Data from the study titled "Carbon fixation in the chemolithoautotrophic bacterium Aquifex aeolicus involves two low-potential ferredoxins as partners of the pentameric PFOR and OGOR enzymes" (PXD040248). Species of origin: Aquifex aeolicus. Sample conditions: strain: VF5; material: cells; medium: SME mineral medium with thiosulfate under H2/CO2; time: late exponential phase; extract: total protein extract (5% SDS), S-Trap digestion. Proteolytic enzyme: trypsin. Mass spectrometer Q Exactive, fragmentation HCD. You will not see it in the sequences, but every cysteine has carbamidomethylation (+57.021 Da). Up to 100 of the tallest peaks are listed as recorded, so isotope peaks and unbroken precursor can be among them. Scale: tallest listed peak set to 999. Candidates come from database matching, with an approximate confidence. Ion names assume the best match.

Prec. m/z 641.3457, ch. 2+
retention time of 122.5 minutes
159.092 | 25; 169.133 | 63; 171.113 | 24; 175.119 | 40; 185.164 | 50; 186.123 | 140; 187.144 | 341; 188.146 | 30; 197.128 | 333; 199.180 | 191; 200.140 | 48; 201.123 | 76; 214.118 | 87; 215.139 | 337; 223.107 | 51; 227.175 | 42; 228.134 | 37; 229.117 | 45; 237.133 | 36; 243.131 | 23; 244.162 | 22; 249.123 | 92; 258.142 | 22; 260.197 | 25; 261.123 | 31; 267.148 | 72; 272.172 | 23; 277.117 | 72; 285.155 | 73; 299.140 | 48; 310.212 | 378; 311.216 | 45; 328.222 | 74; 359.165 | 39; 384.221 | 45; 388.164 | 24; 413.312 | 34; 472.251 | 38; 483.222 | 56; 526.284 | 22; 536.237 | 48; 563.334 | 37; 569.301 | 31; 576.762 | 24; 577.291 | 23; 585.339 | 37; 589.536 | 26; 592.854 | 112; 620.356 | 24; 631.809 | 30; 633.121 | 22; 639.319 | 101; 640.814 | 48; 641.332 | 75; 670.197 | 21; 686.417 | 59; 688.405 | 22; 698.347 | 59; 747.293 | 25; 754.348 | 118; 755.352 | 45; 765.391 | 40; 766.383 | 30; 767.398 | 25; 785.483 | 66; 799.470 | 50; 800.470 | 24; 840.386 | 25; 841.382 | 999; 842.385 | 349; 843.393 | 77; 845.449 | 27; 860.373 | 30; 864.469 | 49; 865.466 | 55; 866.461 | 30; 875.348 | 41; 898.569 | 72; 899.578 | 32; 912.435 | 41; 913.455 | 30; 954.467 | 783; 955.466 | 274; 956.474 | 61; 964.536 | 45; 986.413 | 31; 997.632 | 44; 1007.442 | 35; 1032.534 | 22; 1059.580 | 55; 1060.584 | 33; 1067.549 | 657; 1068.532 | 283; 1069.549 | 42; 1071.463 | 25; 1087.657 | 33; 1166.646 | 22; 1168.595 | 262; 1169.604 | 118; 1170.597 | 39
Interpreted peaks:
a2 187.144
a2 M+1 188.146
b2-H2O 197.128
LI-CO internal 199.180
IS internal 201.123
b2 215.139
y2 223.107
LI internal 227.175
PY internal 261.123
b3-H2O 310.212
b3-H2O M+1 311.216
b3 328.222
SDR internal 359.165
ISDR internal 472.251
y4 483.222
y5 639.319
y6 754.348
y6 M+1 755.352
b7 799.470
b7 M+1 800.470
y7 841.382
y7 M+1 842.385
y7 M+2 843.393
y8 954.467
y8 M+1 955.466
y8 M+2 956.474
b9 1059.580
b9 M+1 1060.584
y9 1067.549
y10 1168.595
y10 M+1 1169.604
y10 M+2 1170.597
Sequences that fit:
#1 ITLISDRPYFG (confident)
Molecular formula: C60H92N14O17
Theoretical neutral mass: 1280.6765 Da
Mass error: +0.3 ppm
Matched intensity: 66%
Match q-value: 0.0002
Protein match: Sulfide-quinone reductase (sqr, O67931)
Residues: 30-40
Taxon: Aquifex aeolicus
Measured neutral mass: 1280.677 Da
Cleavage: one end was not made by the enzyme